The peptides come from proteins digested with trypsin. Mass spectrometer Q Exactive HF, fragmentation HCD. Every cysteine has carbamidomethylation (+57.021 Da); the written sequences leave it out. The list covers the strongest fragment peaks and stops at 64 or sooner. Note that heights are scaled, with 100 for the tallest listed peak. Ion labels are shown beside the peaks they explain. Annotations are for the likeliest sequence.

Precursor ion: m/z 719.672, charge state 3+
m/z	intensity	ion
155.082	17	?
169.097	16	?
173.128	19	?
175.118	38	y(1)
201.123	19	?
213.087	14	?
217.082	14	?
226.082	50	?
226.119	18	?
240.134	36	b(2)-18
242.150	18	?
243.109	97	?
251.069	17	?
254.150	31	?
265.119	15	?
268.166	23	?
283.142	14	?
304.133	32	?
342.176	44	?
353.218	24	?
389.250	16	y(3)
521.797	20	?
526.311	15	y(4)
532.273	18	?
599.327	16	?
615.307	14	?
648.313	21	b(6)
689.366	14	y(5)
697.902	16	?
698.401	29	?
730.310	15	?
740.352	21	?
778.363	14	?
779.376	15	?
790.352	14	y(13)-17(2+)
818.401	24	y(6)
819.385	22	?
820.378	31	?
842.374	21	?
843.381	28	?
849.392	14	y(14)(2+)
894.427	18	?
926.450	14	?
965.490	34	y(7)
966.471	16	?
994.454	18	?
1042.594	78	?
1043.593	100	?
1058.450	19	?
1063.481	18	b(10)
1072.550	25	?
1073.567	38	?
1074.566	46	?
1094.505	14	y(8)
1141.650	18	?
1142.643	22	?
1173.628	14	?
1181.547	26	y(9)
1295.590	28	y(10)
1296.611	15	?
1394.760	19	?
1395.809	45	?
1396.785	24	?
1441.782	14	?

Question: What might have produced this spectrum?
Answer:
1. EKMATSDVNSEFEYHTIR [99%]

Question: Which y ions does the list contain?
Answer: y1, y3, y4, y5, y6, y7, y8, y9, y10 and y14.

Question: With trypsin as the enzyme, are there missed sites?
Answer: 1, C-terminal to K2.